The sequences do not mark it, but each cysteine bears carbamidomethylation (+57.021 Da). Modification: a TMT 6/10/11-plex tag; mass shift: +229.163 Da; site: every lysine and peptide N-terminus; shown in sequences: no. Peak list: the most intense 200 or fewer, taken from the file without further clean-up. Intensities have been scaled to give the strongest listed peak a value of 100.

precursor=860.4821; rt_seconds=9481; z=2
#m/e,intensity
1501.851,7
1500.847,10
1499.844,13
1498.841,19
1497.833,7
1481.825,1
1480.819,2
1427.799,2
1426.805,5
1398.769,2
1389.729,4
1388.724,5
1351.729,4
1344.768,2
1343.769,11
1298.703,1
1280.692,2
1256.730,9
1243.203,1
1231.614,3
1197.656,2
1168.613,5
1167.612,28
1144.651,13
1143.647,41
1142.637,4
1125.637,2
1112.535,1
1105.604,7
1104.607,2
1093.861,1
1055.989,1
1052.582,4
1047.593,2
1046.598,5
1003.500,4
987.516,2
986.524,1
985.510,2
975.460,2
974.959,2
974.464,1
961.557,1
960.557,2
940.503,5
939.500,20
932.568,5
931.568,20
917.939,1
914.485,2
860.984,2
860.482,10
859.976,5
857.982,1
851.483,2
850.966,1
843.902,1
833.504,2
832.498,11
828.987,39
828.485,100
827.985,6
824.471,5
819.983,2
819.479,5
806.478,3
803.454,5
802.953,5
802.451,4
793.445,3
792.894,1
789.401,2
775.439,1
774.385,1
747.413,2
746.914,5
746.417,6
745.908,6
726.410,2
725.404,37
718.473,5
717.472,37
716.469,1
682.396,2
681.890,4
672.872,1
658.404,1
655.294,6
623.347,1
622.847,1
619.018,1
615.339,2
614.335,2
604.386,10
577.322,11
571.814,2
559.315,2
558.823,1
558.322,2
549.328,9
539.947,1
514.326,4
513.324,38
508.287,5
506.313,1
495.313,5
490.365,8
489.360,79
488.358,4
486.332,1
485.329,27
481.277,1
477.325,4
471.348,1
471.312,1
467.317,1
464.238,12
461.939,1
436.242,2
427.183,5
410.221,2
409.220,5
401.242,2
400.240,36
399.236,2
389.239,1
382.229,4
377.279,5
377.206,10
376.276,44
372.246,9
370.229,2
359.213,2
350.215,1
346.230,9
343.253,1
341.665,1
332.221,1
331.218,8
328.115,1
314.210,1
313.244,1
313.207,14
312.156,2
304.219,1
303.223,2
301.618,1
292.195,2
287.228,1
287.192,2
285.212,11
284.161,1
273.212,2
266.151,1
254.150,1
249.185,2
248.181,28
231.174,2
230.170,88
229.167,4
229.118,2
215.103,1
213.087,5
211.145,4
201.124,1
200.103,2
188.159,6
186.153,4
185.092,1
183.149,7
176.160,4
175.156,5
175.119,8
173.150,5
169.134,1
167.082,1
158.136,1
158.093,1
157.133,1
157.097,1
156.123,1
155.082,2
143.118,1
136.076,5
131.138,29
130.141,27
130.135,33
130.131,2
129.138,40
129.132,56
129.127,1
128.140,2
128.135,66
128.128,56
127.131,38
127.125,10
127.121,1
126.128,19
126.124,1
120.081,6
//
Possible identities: {"M(+15.99)SLPDVDLDLK": 0.99}
Mods: oxidation on M1
Molecular formula: C70[13C]8H132N14[15N]2O24S
Theoretical neutral mass: 1718.9530 Da
Share of listed intensity explained: 72%
Bonds covered: 10 of 10
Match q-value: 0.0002
Protein's organism: Homo sapiens
Precursor neutral mass: 1718.950 Da
Ions assigned: 126.124 tag reporter, 126.128 tag reporter, 127.121 tag reporter, 127.125 tag reporter, 127.131 tag reporter, 128.128 tag reporter, 128.135 tag reporter, 128.140 tag reporter, 129.127 tag reporter, 129.132 tag reporter, 129.138 tag reporter, 130.131 tag reporter, 130.135 tag reporter, 130.141 tag reporter, 131.138 tag reporter, 230.170 tag ion, 231.174 tag ion+i, 312.156 internal PDV, 376.276 y1, 377.206 b1, 377.279 y1+i, 400.240 b2-CH4SO, 401.242 b2-CH4SO+i, 427.183 internal PDVD, 436.242 a2, 464.238 b2, 471.348 y2-H2O, 489.360 y2, 490.365 y2+i, 513.324 b3-CH4SO, 514.326 b3-CH4SO+i, 549.328 a3, 559.315 b3-H2O, 577.322 b3, 604.386 y3, 655.294 internal PDVDLD, 717.472 y4, 718.473 y4+i, 725.404 b5-CH4SO, 726.410 b5-CH4SO+i, 789.401 b5, 824.471 b6-CH4SO, 828.485 p-CH4SO^2, 828.987 p-CH4SO^2+i, 832.498 y5, 833.504 y5+i, 851.483 p-H2O^2, 860.482 p^2, 860.984 p^2+i, 931.568 y6, 932.568 y6+i, 939.500 b7-CH4SO, 940.503 b7-CH4SO+i, 1003.500 b7, 1046.598 y7, 1047.593 y7+i, 1052.582 b8-CH4SO, 1125.637 y8-H2O, 1143.647 y8, 1144.651 y8+i, 1167.612 b9-CH4SO, 1168.613 b9-CH4SO+i, 1231.614 b9, 1256.730 y9, 1280.692 b10-CH4SO, 1343.769 y10, 1344.768 y10+i

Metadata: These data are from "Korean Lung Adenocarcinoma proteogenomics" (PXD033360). The sample was obtained from Homo sapiens. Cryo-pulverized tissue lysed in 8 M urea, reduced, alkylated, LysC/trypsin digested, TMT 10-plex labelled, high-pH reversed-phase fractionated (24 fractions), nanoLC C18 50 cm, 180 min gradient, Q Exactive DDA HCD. Sample details: material: lung tissue; clinical group: never-smoker lung adenocarcinoma without EGFR or ALK alteration; extract: tryptic peptides, high-pH reversed-phase fraction, global proteome; fraction: 13. enzyme=trypsin. Instrument: Q Exactive; fragmentation: HCD.